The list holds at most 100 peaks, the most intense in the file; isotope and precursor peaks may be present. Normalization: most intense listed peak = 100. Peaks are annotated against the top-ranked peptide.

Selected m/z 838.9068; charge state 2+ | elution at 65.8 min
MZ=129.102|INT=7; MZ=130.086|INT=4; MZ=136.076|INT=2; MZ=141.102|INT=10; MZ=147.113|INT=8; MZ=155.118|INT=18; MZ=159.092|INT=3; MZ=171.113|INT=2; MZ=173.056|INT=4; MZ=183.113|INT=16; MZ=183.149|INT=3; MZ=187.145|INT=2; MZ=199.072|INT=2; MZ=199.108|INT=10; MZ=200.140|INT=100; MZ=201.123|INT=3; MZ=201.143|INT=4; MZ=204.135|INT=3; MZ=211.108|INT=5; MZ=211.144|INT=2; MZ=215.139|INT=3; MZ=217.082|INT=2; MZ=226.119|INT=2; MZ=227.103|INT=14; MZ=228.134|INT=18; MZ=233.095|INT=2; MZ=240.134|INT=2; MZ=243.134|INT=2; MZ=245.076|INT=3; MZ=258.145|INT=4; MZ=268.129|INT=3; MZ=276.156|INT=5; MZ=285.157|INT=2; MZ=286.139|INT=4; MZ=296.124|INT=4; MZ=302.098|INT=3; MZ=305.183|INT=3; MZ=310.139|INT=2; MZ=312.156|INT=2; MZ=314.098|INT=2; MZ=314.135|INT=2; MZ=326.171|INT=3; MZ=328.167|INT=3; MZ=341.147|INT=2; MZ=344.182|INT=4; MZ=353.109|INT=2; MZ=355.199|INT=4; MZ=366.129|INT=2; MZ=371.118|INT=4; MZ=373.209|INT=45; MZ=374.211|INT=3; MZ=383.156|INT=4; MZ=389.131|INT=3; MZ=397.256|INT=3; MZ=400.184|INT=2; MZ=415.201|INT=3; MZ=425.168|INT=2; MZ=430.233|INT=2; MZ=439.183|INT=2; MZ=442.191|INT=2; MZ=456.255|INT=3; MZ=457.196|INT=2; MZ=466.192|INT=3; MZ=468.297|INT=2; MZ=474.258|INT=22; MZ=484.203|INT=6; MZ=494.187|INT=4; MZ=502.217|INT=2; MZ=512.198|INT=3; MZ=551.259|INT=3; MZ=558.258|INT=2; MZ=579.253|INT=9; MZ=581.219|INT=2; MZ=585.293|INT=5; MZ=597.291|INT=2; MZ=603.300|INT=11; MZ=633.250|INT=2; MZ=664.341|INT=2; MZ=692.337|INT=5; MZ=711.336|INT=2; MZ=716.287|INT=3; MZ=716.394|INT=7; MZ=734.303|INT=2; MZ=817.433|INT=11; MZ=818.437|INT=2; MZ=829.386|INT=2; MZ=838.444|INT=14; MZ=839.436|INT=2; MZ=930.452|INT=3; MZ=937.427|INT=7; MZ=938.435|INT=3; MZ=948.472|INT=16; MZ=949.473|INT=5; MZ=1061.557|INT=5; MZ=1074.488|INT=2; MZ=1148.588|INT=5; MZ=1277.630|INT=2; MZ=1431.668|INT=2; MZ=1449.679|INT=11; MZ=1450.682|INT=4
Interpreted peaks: 129.10 is y1-H2O; 130.09 is y1-NH3; 147.11 is y1; 171.11 is IG internal; 173.06 is GD internal; 183.11 is SI-H2O internal; 187.15 is TI-CO internal; 199.07 is ES-H2O internal; 199.11 is TP internal; 200.14 is a2; 201.12 is SI internal; 201.14 is a2 13C; 211.11 is b2-NH3; 215.14 is TI internal; 217.08 is ES internal; 227.10 is PE internal; 228.13 is b2; 233.10 is MT internal; 243.13 is IE internal; 245.08 is DE internal; 258.15 is y2-H2O; 268.13 is b3-NH3; 276.16 is y2; 285.16 is b3; 286.14 is IGD internal; 302.10 is GDE internal; 326.17 is TIE-H2O internal; 344.18 is TIE internal; 355.20 is y3-H2O; 373.21 is y3; 374.21 is y3 13C; 383.16 is b4-NH3; 389.13 is GDES internal; 400.18 is b4; 457.20 is ETPE internal; 474.26 is y4; 512.20 is b5-NH3; 585.29 is y5-H2O; 603.30 is y5; 711.34 is b7-H2O; 817.43 is y7; 818.44 is y7 13C; 948.47 is y8; 949.47 is y8 13C; 1061.56 is y9; 1148.59 is y10; 1277.63 is y11; 1431.67 is y13-H2O; 1449.68 is y13; 1450.68 is y13 13C
Sequence: NIGDESIMTIETPEK (99%)
Monoisotopic mass: 1675.7975 Da | Error: +0.9 ppm | Intensity explained: 69% | Bond coverage: 12 of 14 | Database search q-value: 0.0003 | Source protein: Flagellin (TDE_1004, Q73NZ6) | Taxon: Treponema denticola | Precursor neutral mass: 1675.799 Da
Probable second peptide in the scan: IPESSNPLDNSWVHPENYETGK, charge 3, m/z 838.39; its peaks: 204.14 is y2; 211.14 is b2; 305.18 is y3; 597.29 is y5; 937.43 is y8; 1074.49 is y9

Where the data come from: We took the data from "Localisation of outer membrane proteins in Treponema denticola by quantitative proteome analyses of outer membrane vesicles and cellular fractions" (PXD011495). Sampled organism(s): Treponema denticola ATCC 35405. SDS-PAGE for 6 min, in-gel trypsin digestion, Orbitrap (Q Exactive) LC-MS/MS, label-free quantification with MaxQuant. The digesting enzyme was trypsin. These are HCD spectra acquired on Q Exactive.